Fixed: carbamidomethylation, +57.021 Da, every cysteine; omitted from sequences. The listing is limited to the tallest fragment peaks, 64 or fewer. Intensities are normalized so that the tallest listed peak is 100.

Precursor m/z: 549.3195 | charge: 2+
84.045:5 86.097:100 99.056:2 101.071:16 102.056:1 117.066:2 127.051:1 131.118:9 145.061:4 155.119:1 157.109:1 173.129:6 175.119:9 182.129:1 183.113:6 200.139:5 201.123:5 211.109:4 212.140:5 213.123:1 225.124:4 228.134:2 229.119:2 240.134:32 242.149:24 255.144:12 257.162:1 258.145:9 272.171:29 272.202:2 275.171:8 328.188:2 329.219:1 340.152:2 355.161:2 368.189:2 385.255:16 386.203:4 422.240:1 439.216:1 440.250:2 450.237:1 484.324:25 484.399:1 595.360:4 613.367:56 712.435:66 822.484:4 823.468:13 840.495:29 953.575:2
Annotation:
* 84.045 = immonium E-H2O
* 86.097 = immonium L/I
* 101.071 = immonium Q
* 102.056 = immonium E
* 117.066 = a2+
* 127.051 = b2-H2O+
* 145.061 = b2+
* 157.109 = y1-H2O+
* 173.129 = internal SL-CO
* 175.119 = y1+
* 183.113 = internal SL-H2O
* 200.139 = internal QV-CO
* 201.123 = internal SL
* 211.109 = internal VE-H2O
* 228.134 = internal QV
* 229.119 = internal VE
* 240.134 = b3-H2O+
* 242.149 = internal LQ
* 255.144 = y2-NH3+
* 258.145 = b3+
* 272.171 = y2+
* 328.188 = internal VEV
* 368.189 = b4-H2O+
* 385.255 = y3+
* 386.203 = b4+
* 484.324 = y4+
* 595.360 = y5-H2O+
* 613.367 = y5+
* 712.435 = y6+
* 822.484 = y7-H2O+
* 823.468 = y7-NH3+
* 840.495 = y7+
* 953.575 = y8+
Leading candidate: GSLQVEVLPR
Estimated confidence: 99%
PTMs: none | Formula: C48H84N14O15 | Calculated monoisotopic mass: 1096.6241 Da | Precursor error: +0.4 ppm | Matched intensity: 92% | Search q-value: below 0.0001 | Neutral mass: 1096.624 Da

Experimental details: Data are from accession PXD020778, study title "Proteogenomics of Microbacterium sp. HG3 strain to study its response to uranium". The sample originates from Microbacterium sp. The sample: strain: HG3. Proteins were subjected to digestion with trypsin. The data come from Q Exactive HF.